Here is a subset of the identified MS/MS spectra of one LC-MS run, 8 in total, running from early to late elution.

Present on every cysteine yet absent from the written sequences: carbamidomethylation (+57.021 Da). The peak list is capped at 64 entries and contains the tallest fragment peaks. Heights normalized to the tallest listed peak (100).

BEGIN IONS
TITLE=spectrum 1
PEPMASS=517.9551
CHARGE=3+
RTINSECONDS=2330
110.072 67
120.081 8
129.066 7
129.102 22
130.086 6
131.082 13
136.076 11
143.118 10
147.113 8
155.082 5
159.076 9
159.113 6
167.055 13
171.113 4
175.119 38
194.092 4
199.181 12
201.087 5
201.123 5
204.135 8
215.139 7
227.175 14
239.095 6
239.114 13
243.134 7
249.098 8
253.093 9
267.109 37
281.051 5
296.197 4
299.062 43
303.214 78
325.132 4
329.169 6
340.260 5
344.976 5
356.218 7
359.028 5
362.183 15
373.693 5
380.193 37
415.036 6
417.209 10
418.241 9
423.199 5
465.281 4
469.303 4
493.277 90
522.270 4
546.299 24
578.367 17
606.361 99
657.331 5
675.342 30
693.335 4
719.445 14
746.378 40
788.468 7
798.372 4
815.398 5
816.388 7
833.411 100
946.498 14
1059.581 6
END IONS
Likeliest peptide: HEILLISAEQDKR
Est. probability: 0.99
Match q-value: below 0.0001; Measured neutral mass: 1550.843 Da
Interpreted peaks:
m/z 175.12: y1
m/z 303.21: y2
m/z 418.24: y3
m/z 546.30: y4
m/z 675.34: y5
m/z 746.38: y6
m/z 373.69: y6++
m/z 833.41: y7
m/z 417.21: y7++
m/z 946.50: y8
m/z 1059.58: y9
m/z 267.11: b2
m/z 380.19: b3
m/z 493.28: b4
m/z 606.36: b5
m/z 719.45: b6
m/z 657.33: y5-H2O
m/z 329.17: y5-H2O++
m/z 815.40: y7-H2O
m/z 816.39: y7-NH3
m/z 249.10: b2-H2O
m/z 362.18: b3-H2O
m/z 788.47: b7-H2O
m/z 239.11: a2
m/z 465.28: a4
m/z 578.37: a5
m/z 131.08: internal-SA-CO
m/z 159.08: internal-SA
m/z 199.18: internal-IL-CO
m/z 201.09: internal-AE
m/z 201.12: internal-IS
m/z 215.14: internal-EI-CO
m/z 227.18: internal-IL
m/z 243.13: internal-EI
m/z 340.26: internal-ILL
m/z 356.22: internal-EIL
m/z 469.30: internal-EILL
m/z 110.07: immonium H

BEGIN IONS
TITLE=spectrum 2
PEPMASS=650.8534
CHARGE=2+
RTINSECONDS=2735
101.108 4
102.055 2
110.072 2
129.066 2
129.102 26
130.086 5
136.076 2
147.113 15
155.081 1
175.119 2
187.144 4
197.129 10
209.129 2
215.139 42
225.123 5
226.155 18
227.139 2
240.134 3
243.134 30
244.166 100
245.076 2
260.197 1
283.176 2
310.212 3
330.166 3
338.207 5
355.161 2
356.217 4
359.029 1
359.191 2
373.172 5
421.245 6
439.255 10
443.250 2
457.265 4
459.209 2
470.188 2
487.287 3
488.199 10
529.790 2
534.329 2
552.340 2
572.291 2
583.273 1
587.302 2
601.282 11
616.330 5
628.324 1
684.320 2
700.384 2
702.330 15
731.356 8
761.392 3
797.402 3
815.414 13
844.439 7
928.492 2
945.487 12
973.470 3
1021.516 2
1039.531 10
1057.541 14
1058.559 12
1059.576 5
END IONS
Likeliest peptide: ELLTLDEKDPK
Est. probability: 0.99
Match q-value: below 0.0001; Measured neutral mass: 1299.692 Da
Interpreted peaks:
m/z 147.11: y1
m/z 244.17: y2
m/z 359.19: y3
m/z 487.29: y4
m/z 616.33: y5
m/z 731.36: y6
m/z 844.44: y7
m/z 945.49: y8
m/z 529.79: y9++
m/z 243.13: b2
m/z 356.22: b3
m/z 457.27: b4
m/z 1057.54: b9
m/z 129.10: y1-H2O
m/z 130.09: y1-NH3
m/z 226.16: y2-H2O
m/z 227.14: y2-NH3
m/z 225.12: b2-H2O
m/z 338.21: b3-H2O
m/z 439.26: b4-H2O
m/z 552.34: b5-H2O
m/z 1039.53: b9-H2O
m/z 102.06: a1
m/z 215.14: a2
m/z 245.08: internal-DE
m/z 330.17: internal-TLD
m/z 355.16: internal-DEK-H2O
m/z 373.17: internal-DEK
m/z 443.25: internal-LTLD
m/z 459.21: internal-TLDE
m/z 488.20: internal-DEKD
m/z 101.11: immonium K

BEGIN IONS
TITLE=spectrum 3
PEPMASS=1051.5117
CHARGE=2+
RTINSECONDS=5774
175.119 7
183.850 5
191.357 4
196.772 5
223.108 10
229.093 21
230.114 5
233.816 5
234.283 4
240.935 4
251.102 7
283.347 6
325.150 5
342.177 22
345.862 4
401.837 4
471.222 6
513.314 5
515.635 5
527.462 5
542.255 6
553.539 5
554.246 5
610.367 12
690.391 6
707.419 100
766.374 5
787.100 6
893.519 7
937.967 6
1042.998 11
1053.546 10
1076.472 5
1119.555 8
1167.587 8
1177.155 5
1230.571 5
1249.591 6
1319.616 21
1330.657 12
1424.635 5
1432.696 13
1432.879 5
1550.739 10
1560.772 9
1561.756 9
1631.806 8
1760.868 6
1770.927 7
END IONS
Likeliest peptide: NNLEAQIAEAEERGEMAVK
Est. probability: 0.90
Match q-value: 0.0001; Measured neutral mass: 2101.009 Da
Interpreted peaks:
m/z 1119.56: y10
m/z 1319.62: y12
m/z 1432.70: y13
m/z 1560.77: y14
m/z 1631.81: y15
m/z 1760.87: y16
m/z 229.09: b2
m/z 342.18: b3
m/z 471.22: b4
m/z 542.26: b5
m/z 1230.57: y11-H2O
m/z 325.15: b3-NH3
m/z 766.37: b7-NH3
m/z 1043.00: parent-NH3++

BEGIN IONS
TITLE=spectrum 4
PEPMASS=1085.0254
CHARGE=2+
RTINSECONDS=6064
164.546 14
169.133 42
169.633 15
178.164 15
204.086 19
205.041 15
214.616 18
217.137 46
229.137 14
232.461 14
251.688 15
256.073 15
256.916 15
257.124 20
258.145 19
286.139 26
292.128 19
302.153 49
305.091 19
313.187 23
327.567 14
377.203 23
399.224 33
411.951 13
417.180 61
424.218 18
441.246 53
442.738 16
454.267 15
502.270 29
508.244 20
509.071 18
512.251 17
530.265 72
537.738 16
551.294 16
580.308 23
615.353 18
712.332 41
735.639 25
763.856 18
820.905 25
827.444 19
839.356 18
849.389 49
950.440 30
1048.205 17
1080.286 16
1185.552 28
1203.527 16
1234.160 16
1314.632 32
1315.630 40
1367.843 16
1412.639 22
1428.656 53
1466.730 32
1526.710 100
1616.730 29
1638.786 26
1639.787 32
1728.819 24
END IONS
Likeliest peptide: IMGLDLPDGGHLTHGFMTEK
Est. probability: 0.90
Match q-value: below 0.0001; Measured neutral mass: 2168.036 Da
Interpreted peaks:
m/z 377.20: y3
m/z 508.24: y4
m/z 712.33: y6
m/z 849.39: y7
m/z 950.44: y8
m/z 1314.63: y12
m/z 1526.71: y14
m/z 763.86: y14++
m/z 1639.79: y15
m/z 302.15: b3
m/z 530.27: b5
m/z 258.15: y2-H2O
m/z 1412.64: y13-NH3
m/z 512.25: b5-H2O
m/z 217.14: a2
m/z 502.27: a5
m/z 286.14: internal-GLD
m/z 399.22: internal-GLDL
m/z 417.18: internal-MGLD
m/z 1315.63: y12 13C

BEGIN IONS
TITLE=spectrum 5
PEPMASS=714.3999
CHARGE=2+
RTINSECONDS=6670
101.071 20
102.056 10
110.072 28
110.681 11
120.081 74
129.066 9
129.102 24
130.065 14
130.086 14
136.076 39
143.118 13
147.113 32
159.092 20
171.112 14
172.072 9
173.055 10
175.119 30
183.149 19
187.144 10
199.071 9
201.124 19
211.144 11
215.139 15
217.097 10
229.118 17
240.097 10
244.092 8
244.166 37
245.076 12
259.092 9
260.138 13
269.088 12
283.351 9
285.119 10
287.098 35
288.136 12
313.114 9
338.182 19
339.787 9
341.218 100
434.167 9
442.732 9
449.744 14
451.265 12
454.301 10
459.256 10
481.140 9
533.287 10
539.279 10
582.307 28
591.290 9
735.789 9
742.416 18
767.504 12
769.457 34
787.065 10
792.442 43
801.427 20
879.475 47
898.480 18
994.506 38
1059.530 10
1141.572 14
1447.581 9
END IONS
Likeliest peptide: GNGTSMISLIIPPK
Est. probability: 0.85
Also possible: something unlisted, 0.15
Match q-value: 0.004; Measured neutral mass: 1426.785 Da
Interpreted peaks:
m/z 147.11: y1
m/z 244.17: y2
m/z 341.22: y3
m/z 454.30: y4
m/z 767.50: y7
m/z 172.07: b2
m/z 129.10: y1-H2O
m/z 130.09: y1-NH3
m/z 313.11: b4-NH3

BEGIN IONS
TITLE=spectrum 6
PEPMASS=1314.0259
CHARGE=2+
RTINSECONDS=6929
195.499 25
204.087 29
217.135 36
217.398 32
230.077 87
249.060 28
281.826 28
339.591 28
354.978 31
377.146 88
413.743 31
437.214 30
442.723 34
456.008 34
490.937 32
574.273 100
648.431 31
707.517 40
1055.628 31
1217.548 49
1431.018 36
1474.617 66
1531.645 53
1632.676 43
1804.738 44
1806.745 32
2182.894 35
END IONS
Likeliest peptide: DNFWEMGDTGPCGPCSEIHFDR
Est. probability: 0.90
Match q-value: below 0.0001; Measured neutral mass: 2626.037 Da
Interpreted peaks:
m/z 437.21: y3
m/z 574.27: y4
m/z 1474.62: y12
m/z 1531.65: y13
m/z 1632.68: y14
m/z 1804.74: y16
m/z 230.08: b2
m/z 377.15: b3

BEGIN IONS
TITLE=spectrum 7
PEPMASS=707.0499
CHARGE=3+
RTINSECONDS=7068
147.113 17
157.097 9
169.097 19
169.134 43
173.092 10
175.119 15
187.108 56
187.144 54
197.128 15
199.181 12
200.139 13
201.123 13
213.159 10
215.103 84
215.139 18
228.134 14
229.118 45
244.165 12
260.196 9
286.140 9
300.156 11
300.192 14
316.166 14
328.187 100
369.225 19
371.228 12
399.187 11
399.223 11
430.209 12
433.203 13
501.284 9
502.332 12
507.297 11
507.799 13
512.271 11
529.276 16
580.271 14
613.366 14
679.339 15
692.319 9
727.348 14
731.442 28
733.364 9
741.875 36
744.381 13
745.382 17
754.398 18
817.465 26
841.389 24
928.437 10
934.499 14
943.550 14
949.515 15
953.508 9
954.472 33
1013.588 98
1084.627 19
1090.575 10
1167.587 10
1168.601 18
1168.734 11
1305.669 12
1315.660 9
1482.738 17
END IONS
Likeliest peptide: DVILPVPAFNVINGGSHAGNK
Est. probability: 0.90
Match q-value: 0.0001; Measured neutral mass: 2118.128 Da
Interpreted peaks:
m/z 147.11: y1
m/z 727.35: y8
m/z 841.39: y9
m/z 954.47: y10
m/z 1167.59: y12
m/z 1482.74: y15
m/z 741.88: y15++
m/z 215.10: b2
m/z 328.19: b3
m/z 733.36: y15-NH3++
m/z 187.11: a2
m/z 300.19: a3
m/z 316.17: internal-PAF
m/z 430.21: internal-PAFN
m/z 529.28: internal-PAFNV

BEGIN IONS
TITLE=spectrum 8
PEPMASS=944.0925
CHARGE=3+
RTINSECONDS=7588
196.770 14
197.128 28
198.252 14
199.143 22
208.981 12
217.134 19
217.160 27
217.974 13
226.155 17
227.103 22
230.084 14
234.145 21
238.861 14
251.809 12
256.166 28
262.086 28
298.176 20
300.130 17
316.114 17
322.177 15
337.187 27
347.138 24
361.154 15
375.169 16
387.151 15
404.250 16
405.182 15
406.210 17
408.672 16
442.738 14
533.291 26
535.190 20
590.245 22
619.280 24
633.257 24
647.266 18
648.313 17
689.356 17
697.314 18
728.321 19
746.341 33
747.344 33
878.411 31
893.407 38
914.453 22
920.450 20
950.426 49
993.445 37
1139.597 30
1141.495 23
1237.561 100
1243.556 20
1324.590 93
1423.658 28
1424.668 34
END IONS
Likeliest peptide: VM[+15.9949]QEEIFGPVTCVSPFDTEDEAVSK
Est. probability: 0.90
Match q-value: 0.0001; Measured neutral mass: 2829.256 Da
Interpreted peaks:
m/z 234.15: y2
m/z 404.25: y4
m/z 533.29: y5
m/z 648.31: y6
m/z 878.41: y8
m/z 993.45: y9
m/z 1237.56: y11
m/z 619.28: y11++
m/z 1324.59: y12
m/z 1423.66: y13
m/z 375.17: b3
m/z 633.26: b5
m/z 746.34: b6
m/z 893.41: b7
m/z 950.43: b8
m/z 728.32: b6-H2O
m/z 197.13: internal-PV
m/z 262.09: internal-TC
m/z 298.18: internal-PVT
m/z 316.11: internal-DEA
m/z 347.14: internal-CVS
m/z 361.15: internal-VTC
m/z 387.15: internal-QEE
m/z 590.25: internal-PFDTE
m/z 1424.67: y13 13C

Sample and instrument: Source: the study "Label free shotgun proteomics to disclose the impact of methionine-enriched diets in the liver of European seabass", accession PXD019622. Sampled organism(s): Dicentrarchus labrax. Protease used: trypsin. Recorded on Q Exactive.